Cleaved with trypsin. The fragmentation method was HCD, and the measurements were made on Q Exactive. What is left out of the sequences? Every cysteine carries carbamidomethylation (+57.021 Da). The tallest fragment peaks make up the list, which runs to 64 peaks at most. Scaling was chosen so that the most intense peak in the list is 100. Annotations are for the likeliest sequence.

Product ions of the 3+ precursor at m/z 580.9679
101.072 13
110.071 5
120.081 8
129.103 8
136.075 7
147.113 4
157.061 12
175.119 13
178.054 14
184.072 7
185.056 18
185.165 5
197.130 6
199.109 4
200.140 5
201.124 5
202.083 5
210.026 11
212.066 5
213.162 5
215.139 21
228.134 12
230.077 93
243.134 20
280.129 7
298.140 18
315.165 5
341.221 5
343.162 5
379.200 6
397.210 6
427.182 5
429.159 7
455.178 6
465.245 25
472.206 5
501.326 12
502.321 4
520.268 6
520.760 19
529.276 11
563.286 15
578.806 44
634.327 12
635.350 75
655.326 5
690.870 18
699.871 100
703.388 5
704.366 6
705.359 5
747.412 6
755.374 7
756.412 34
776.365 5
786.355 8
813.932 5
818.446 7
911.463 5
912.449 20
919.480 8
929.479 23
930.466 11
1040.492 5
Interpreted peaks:
101.072 immonium Q
175.119 y1
185.165 int LV-CO
200.140 int VQ-CO
202.083 a2
212.066 b2-H2O
213.162 int LV
215.139 int IE-CO
228.134 int VQ
230.077 b2
243.134 int IE
315.165 a3
341.221 int LVQ
343.162 b3
429.159 int PESD
455.178 b4-NH3
465.245 y8^2+
472.206 b4
501.326 y4
520.268 y9-H2O^2+
520.760 y9-NH3^2+
529.276 y9^2+
578.806 y10^2+
635.350 y11^2+
690.870 y12-H2O^2+
699.871 y12^2+
703.388 y6
747.412 y13-H2O^2+
756.412 y13^2+
813.932 y14^2+
911.463 y8-H2O
912.449 y8-NH3
929.479 y8
Proposed peptide: NN[+0.9840]IELVQPESDAVRR
Match confidence: 0.85
Other contenders: N[+0.9840]NIELVQPESDAVRR 0.15
Localization is not certain.
PTMs: deamidation on N2
Calculated mass: 1739.8802 Da
Precursor mass error: +0.9 ppm
Explained intensity: 72%
Bond coverage: 10 of 14
Neutral mass: 1739.882 Da
Order taken from the database: P8-E9, S10-D11, A12-R14